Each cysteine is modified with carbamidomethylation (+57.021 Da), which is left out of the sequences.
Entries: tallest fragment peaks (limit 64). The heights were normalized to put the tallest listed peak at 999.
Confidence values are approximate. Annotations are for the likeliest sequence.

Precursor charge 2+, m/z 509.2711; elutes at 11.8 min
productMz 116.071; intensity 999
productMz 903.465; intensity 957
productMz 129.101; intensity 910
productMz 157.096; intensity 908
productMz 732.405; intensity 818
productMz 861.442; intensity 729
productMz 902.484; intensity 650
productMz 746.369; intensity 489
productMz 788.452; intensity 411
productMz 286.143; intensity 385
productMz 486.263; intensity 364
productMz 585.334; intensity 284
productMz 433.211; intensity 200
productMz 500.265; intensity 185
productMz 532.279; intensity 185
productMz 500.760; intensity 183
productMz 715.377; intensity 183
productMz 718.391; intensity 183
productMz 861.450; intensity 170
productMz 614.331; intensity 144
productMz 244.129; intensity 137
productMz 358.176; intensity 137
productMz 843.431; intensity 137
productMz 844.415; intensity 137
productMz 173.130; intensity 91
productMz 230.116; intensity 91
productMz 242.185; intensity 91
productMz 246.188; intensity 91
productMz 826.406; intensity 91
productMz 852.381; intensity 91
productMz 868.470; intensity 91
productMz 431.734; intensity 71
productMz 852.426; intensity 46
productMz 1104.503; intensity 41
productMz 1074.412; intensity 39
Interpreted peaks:
y1+	116.071
y2+	230.116
y3+	358.176
y4+	486.263
y5+	585.334
y6+	732.405
y7+	861.450
b2+	157.096
b3+	286.143
b4+	433.211
b5+	532.279
b8+	902.484
y6-NH3+	715.377
y7-H2O+	843.431
y7-NH3+	844.415
a2+	129.101
p-H2O++	500.265
p-NH3++	500.760
Possible sequences:
- GVEFVKQNP - 99%
PTMs: none; Theoretical neutral mass: 1016.5291 Da; Backbone bonds with an ion: 7 of 8; Observed mass: 1016.528 Da

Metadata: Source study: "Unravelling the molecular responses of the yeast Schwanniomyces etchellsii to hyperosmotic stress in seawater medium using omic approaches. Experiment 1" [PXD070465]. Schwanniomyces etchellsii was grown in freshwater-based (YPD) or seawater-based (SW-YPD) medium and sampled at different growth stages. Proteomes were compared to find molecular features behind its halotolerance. Conditions of this sample: organism: Schwanniomyces etchellsii; strain: CECT 11406; material: yeast cells. Proteolytic enzyme: trypsin. MS used: TripleTOF 6600+.